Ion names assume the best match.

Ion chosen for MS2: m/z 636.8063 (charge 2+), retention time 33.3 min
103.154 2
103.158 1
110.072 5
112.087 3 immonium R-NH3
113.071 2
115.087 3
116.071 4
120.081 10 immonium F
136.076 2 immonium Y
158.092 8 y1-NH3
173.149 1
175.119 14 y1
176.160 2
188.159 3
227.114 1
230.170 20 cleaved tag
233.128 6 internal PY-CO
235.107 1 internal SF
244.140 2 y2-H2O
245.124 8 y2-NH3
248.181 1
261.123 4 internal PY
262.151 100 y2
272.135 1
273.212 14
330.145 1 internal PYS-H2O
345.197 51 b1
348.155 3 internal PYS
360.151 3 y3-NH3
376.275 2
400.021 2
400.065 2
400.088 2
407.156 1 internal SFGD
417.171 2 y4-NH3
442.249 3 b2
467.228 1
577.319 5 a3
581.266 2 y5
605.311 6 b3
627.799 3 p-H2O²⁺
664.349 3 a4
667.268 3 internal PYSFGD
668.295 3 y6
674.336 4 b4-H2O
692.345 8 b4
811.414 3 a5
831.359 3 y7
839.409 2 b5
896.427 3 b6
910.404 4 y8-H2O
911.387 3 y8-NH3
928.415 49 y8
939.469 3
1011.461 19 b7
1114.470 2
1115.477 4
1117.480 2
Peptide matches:
1. [TMT6plex]-DPYSFGDSR, very strong, 99%
Chemical formula: C53[13C]4H82N13[15N]O19; Intensity explained: 86%; Bonds covered: 8 of 8; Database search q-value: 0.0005; Protein match: Nuclear receptor coactivator 5 (Ncoa5, A0A8I6AHM9); Organism: Rattus norvegicus; Neutral mass: 1271.598 Da; Order taken from the database: none

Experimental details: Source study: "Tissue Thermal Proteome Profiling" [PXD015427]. The specimen is from Rattus norvegicus. Protease for the digest: trypsin. Run on Q Exactive, fragmented with HCD.